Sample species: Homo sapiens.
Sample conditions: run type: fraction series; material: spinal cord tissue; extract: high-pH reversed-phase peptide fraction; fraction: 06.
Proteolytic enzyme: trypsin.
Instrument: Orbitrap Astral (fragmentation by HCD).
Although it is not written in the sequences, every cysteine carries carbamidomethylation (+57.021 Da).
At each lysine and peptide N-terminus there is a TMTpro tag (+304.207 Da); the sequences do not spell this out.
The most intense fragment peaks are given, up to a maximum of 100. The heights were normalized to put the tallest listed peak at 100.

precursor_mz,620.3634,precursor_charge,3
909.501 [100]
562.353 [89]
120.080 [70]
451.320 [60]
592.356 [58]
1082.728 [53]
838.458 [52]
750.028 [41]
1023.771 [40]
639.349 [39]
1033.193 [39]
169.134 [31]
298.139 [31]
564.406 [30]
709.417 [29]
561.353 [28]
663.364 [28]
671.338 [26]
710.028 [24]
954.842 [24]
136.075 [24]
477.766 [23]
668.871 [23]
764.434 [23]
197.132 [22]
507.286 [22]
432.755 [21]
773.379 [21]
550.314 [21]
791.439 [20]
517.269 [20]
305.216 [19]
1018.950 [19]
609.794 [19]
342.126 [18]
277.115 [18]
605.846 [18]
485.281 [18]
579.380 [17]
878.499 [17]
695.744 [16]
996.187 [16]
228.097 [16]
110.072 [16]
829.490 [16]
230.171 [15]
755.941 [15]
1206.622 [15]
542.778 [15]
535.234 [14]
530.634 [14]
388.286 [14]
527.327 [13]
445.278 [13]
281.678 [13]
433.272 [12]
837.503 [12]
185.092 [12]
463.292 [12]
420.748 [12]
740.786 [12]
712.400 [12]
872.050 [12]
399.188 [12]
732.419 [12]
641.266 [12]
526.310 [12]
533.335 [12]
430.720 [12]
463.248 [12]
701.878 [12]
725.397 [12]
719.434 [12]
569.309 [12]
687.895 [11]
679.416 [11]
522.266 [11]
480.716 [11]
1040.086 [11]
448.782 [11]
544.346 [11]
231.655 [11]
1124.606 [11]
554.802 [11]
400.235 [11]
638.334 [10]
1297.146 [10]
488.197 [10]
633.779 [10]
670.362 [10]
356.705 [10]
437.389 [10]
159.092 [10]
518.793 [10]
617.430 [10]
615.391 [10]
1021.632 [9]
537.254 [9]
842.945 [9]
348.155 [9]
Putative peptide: ASVFEALDSALK [confident]
Mods: only the fixed ones
Molecular formula: C72[13C]14H141N15[15N]4O25
Precursor error: -0.7 ppm
Intensity explained: 27%
Backbone bonds with an ion: 8 of 11
Protein match: Sorbin and SH3 domain-containing protein 2 (SORBS2, O94875)
Organism: Homo sapiens
Residues the ladder does not order: A1-S2, D8-A10
Ion assignments: 451.32 (y1), 564.41 (y2), 837.50 (y5), 1021.63 (y7), 463.29 (b2), 562.35 (b3), 709.42 (b4), 838.46 (b5), 909.50 (b6), 617.43 (y3-H2O), 445.28 (b2-H2O), 544.35 (b3-H2O), 1206.62 (b9-H2O), 348.16 (int. FEA), 120.08 (immonium F), 305.22 (whole tag)